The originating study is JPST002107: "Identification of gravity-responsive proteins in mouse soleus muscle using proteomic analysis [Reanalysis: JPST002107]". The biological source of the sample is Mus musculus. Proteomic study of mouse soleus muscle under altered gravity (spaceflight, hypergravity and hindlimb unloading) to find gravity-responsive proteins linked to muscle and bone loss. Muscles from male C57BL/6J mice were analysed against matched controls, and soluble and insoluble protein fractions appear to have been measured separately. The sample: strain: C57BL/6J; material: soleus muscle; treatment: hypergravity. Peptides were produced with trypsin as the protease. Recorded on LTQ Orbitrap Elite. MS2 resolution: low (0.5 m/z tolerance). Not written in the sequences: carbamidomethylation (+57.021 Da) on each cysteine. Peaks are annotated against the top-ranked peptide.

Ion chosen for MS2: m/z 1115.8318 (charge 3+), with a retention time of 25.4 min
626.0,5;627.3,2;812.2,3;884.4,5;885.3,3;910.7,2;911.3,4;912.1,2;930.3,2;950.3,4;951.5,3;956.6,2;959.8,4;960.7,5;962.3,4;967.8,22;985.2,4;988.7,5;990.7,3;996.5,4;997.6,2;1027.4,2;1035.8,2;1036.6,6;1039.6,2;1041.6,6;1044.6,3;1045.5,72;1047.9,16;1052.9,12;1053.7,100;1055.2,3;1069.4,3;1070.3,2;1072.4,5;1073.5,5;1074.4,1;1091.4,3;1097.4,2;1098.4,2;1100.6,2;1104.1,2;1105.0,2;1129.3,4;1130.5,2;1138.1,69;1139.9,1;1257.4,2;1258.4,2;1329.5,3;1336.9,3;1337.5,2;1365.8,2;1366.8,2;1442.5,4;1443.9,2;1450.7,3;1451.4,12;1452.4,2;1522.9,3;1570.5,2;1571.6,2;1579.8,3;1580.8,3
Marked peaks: 950.3 is y10 | 911.3 is y19^2 | 967.8 is y20^2 | 1450.7 is y31^2 | 1052.9 is y34^3 | 1072.4 is b12 | 1129.3 is b13 | 1055.2 is b12-NH3 | 951.5 is y10+i
Interpretation: GMP[+15.9949]GSP[+15.9949]GGP[+15.9949]GNDGKPGP[+15.9949]P[+15.9949]GSQGESGRP[+15.9949]GPP[+15.9949]GPSGPR (confidence 0.20) or GM[+15.9949]PGSP[+15.9949]GGP[+15.9949]GNDGKP[+15.9949]GPP[+15.9949]GSQGESGRP[+15.9949]GPP[+15.9949]GPSGPR (confidence 0.10) or anything else (confidence 0.70)
Too few site-determining ions to place the modification firmly.
Precursor neutral mass: 3344.474 Da